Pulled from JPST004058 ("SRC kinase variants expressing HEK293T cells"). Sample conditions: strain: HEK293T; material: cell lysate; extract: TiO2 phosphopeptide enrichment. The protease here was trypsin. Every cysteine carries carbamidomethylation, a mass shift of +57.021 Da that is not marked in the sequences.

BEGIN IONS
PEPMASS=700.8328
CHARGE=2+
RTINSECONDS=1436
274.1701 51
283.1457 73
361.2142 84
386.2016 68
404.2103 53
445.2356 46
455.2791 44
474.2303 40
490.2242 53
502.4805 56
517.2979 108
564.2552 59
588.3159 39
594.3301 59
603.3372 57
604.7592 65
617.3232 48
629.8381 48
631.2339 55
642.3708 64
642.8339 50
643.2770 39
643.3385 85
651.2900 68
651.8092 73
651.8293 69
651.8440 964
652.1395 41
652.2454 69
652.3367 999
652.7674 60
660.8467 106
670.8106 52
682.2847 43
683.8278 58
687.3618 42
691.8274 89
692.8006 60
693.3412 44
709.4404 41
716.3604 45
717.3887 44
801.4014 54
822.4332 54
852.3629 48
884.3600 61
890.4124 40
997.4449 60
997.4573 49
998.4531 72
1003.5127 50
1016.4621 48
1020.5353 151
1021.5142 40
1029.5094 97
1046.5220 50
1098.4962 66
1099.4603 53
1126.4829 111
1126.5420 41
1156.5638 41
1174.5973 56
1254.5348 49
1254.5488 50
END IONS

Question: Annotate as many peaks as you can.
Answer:
| m/z | ion |
|---|---|
| 283.1457 | b3-H3PO4+ |
| 386.2016 | y3-H2O+ |
| 404.2103 | y3+ |
| 490.2242 | b9-H2O++ |
| 517.2979 | y4+ |
| 617.3232 | internal-PTTGFI |
| 651.8440 | precursor-H3PO4++ |
| 691.8274 | precursor-H2O++ |
| 822.4332 | y7+ |
| 884.3600 | b8+ |
| 997.4449 | b9+ |
| 998.4531 | b9+ isotope |
| 1003.5127 | y9-NH3+ |
| 1020.5353 | y9+ |
| 1098.4962 | a10+ |
| 1126.4829 | b10+ |
| 1156.5638 | b11-H3PO4+ |
| 1254.5488 | b11+ |

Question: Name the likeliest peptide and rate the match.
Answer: RGS(+79.97)PTTGFIEQK (prob. 0.99)

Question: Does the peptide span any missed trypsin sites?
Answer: 1, C-terminal to R1.